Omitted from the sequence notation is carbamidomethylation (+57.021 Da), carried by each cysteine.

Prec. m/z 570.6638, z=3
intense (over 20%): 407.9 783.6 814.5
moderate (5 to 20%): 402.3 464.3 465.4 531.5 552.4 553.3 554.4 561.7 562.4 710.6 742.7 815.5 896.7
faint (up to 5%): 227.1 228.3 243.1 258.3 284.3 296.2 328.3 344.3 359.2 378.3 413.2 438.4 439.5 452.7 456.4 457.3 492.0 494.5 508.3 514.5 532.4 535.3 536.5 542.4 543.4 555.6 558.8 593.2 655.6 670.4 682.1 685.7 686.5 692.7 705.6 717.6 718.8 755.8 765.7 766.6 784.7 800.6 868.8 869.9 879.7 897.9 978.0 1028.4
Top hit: LLLWSAVLPWEVQR (99%)
Elemental formula: C83H128N20O19 | Precursor mass error: +1.8 ppm | Bond coverage: 6 of 13 | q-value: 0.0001 | Protein match: Uncharacterized protein (Tb05.1P6.140, Q57ZS6) | Position in protein: 93-106 | Organism: Trypanosoma brucei | Measured neutral mass: 1708.970 Da | Stretches of unproven order: L3-V7, V12-R14
Fragment matches:
402.3 y3
531.5 y4
717.6 y5
814.5 y6
407.9 y6^2
464.3 y7^2
742.7 y12^2
783.6 b7
896.7 b8
718.8 y5 isotope
784.7 b7 isotope
815.5 y6 isotope

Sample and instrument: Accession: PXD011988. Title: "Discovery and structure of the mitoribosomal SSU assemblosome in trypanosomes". Origin (species): Trypanosoma brucei brucei TREU927. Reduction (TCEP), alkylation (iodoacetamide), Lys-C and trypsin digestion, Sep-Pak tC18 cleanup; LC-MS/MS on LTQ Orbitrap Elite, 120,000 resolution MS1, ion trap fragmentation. Protease: trypsin. The instrument in this experiment was LTQ Orbitrap Elite. Fragment masses are of low resolution, good to about 0.5 m/z.